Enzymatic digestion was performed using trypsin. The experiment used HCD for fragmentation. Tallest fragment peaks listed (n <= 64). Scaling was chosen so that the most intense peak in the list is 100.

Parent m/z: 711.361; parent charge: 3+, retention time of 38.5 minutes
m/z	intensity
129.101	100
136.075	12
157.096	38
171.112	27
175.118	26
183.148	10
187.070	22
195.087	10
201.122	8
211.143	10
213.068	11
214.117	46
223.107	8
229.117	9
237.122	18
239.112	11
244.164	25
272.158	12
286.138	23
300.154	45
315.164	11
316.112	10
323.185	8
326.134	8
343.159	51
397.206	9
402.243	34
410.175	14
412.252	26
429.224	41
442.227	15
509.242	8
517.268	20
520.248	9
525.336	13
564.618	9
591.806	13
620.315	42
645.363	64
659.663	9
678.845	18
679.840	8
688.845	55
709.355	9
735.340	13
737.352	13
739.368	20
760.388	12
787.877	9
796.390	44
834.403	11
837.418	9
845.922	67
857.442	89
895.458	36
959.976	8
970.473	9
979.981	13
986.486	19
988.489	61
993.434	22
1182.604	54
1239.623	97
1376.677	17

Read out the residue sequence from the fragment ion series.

The precursor at m/z 711.361, charge 3+, has a neutral mass of 2131.061 Da.

The y ions, taken from the C-terminus, build up from water plus a proton (19.018):
y1 175.118: +156.100 = R
y3 402.243: +227.125 = a gap that may be A + R, or L/I + N, or Q + V (this step gives no order)
y4 517.268: +115.025 = D
y5 645.363: +128.095 = K
y6 760.388: +115.025 = D
y7 857.442: +97.054 = P
y8 986.486: +129.044 = E
y10 1182.604: +196.118 = a gap that may be P + V (this step gives no order)
y11 1239.623: +57.019 = G
y12 1376.677: +137.054 = H
Remaining mass between the last y ion and MH+: 755.39 = an unassigned stretch

b ladder, starting at 1.007 for a proton, read from the N-terminus:
b? 157.096: +156.089 = a gap that may be R, or G + V (this step gives no order)
b? 214.117: +57.021 = G
b? 343.159: +129.042 = E
b? 442.227: +99.068 = V

Joining the ladders at b 442.227 and y 1376.677: 314.17 = a gap that may be K + W (this step gives no order)

Reading, N- to C-terminus: <156.089>GEV<314.17>HG<196.118>EPDKD<227.125>R (unresolved stretches are given as masses).

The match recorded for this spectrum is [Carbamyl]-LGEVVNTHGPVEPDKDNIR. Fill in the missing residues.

156.089: [Carbamyl]-L, 156.090 by calculation
314.17: VNT, 314.159 by calculation
196.118: PV, 196.121 by calculation
227.125: NI, 227.127 by calculation
Its calculated mass is 2131.066 Da, and the precursor gives 2131.061.

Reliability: firm
Fragment matches:
| m/z | ion |
|---|---|
| 129.10 | a1 |
| 157.10 | b1 |
| 175.12 | y1 |
| 187.07 | internal GE |
| 195.09 | internal HG |
| 201.12 | internal EV-CO |
| 214.12 | b2 |
| 229.12 | internal EV |
| 239.11 | internal TH |
| 286.14 | internal GEV |
| 315.16 | a3 |
| 323.19 | y5²⁺ |
| 343.16 | b3 |
| 402.24 | y3 |
| 410.18 | internal NTHG |
| 429.22 | y7²⁺ |
| 442.23 | b4 |
| 517.27 | y4 |
| 591.81 | y10²⁺ |
| 620.32 | y11²⁺ |
| 645.36 | y5 |
| 679.84 | y12-H2O²⁺ |
| 688.85 | y12²⁺ |
| 739.37 | y13²⁺ |
| 760.39 | y6 |
| 787.88 | y14-NH3²⁺ |
| 796.39 | y14²⁺ |
| 845.92 | y15²⁺ |
| 857.44 | y7 |
| 895.46 | y16²⁺ |
| 959.98 | y17²⁺ |
| 970.47 | b18-H2O²⁺ |
| 979.98 | y18-NH3²⁺ |
| 986.49 | y8 |
| 988.49 | y18²⁺ |
| 1182.60 | y10 |
| 1239.62 | y11 |
| 1376.68 | y12 |